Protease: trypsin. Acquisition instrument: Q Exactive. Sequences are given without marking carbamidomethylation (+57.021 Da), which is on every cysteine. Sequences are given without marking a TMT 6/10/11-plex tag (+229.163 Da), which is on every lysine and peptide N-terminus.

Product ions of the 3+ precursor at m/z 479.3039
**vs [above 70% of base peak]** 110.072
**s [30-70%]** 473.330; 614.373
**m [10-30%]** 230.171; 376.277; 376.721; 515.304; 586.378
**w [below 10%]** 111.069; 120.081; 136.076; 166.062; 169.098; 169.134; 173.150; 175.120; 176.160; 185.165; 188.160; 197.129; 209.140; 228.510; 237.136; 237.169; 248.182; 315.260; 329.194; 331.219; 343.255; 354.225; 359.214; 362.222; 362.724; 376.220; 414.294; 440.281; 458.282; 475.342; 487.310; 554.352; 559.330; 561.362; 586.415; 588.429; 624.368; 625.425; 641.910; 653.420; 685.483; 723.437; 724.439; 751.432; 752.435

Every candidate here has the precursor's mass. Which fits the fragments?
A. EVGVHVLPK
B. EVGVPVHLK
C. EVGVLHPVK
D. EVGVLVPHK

Answer A: EVGVHVLPK.

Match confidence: 99%
Fragment annotation: imm(H) 110.072 | int. VH-CO 209.140 | whole tag 230.171 | int. VH 237.136 | y2^2+ 237.169 | a1 331.219 | b1 359.214 | b5^2+ 376.220 | y1 376.277 | b2 458.282 | y2 473.330 | a3 487.310 | b3 515.304 | a4 586.378 | y3 586.415 | b4 614.373 | y4 685.483 | a5 723.437 | b5 751.432